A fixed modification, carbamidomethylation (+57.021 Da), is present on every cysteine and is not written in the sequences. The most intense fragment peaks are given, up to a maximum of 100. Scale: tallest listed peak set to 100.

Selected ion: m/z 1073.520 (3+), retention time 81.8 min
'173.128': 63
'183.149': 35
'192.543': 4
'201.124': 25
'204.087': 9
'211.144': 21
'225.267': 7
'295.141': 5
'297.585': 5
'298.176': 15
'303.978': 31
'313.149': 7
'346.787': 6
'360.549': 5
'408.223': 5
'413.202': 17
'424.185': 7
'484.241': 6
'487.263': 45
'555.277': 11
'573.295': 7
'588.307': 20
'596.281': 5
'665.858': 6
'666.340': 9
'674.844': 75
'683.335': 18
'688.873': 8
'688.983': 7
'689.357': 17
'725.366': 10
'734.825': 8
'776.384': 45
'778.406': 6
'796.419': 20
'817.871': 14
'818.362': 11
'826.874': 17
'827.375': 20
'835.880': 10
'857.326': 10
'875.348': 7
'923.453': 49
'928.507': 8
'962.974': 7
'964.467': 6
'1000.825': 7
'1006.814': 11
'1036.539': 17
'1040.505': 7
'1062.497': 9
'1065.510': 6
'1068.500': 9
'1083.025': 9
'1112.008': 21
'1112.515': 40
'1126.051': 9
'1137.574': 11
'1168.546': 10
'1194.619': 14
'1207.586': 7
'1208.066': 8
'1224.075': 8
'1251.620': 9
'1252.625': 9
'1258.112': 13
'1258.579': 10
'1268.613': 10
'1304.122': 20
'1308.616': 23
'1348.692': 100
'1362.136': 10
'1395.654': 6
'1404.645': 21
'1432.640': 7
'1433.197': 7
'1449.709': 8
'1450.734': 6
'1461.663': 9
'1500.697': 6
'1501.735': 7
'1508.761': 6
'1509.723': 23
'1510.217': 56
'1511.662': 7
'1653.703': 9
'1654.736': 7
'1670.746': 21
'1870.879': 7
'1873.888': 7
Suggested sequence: TVPISDAAQLPHDYCTTPGGTLFSTTPGGTR - 99%
Modifications: only the fixed ones
Chemical formula: C139H216N38O48S
Calculated mass: 3217.5350 Da
Bonds covered: 18 of 30
Protein's organism: Bos taurus
Observed mass: 3217.538 Da
Order taken from the database: T1-V2, S5-Q9, P11-D13, C15-T16, P27-R31
Identified fragments: 173.128 a2, 183.149 internal-PI-CO, 201.124 b2, 211.144 internal-PI, 298.176 b3, 313.149 internal-TPGG, 413.202 internal-PISD, 484.241 internal-PISDA, 487.263 y5, 555.277 internal-PISDAA, 588.307 y6, 666.340 b7-H2O, 674.844 y14^2, 689.357 y7, 725.366 y15^2, 776.384 y8, 923.453 y9, 1006.814 y29^3, 1036.539 y10, 1112.008 y21^2, 1112.515 y21^2 M+1, 1137.574 y11, 1168.546 y22^2, 1194.619 y12, 1224.075 y23-NH3^2, 1251.620 y13, 1252.625 y13 M+1, 1348.692 y14, 1395.654 y27-H2O^2, 1404.645 y27^2, 1449.709 y15, 1500.697 y29-H2O^2, 1508.761 b14, 1509.723 y29^2, 1510.217 y29^2 M+1, 1870.879 b17, 1873.888 y18

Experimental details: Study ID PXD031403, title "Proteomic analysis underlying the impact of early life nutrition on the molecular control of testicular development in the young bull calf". Source species: Bos taurus. Testis tissue homogenized, digested with PreOmics iST kit; label-free DDA on Q Exactive HF-X with M-Class UPLC, C18 column, 85 min gradient. Recorded for this sample: material: testes parenchyma. Cleavage enzyme: trypsin. Fragmentation type: HCD.